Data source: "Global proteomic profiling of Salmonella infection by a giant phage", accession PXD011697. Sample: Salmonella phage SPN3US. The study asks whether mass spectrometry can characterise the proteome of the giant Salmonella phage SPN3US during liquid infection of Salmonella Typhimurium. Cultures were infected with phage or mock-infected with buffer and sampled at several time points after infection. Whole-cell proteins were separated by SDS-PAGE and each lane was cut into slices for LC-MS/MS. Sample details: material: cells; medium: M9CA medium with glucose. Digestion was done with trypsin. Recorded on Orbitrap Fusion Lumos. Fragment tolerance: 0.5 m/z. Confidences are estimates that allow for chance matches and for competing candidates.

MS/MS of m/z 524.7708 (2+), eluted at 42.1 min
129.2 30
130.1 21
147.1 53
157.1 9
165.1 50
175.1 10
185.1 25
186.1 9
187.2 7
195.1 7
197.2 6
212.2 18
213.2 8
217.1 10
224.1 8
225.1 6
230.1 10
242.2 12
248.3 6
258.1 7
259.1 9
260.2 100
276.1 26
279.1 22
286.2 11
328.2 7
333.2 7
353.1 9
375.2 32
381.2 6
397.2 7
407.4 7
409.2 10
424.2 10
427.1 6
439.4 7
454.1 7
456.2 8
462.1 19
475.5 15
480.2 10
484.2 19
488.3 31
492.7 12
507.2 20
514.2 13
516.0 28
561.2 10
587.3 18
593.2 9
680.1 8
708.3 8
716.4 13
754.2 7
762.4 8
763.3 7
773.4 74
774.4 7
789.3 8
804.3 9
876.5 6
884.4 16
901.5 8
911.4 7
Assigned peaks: 147.1 -> y(1) +K; 260.2 -> y(2) +I; 375.2 -> y(3) +D; 488.3 -> y(4) +I; 587.3 -> y(5) +V; 716.4 -> y(6) +E; 773.4 -> y(7) +G; 901.5 -> y(8) +Q; 276.1 -> b(2) +M[+15.9949]Q; 333.2 -> b(3) +G; 462.1 -> b(4) +E; 561.2 -> b(5) +V; 789.3 -> b(7) +ID; 129.2 -> y(1)-H2O; 242.2 -> y(2)-H2O; 258.1 -> b(2)-H2O; 259.1 -> b(2)-NH3; 884.4 -> b(8)-H2O; 516.0 -> prec-H2O 2+; 774.4 -> y(7) isotope
Leading candidate: M[+15.9949]QGEVIDIK (near certain, 99%)
Monoisotopic mass: 1047.5270 Da | Matched intensity: 51% | Backbone bonds with an ion: 8 of 8 | Precursor neutral mass: 1047.527 Da | Order not fixed by the main ion series: none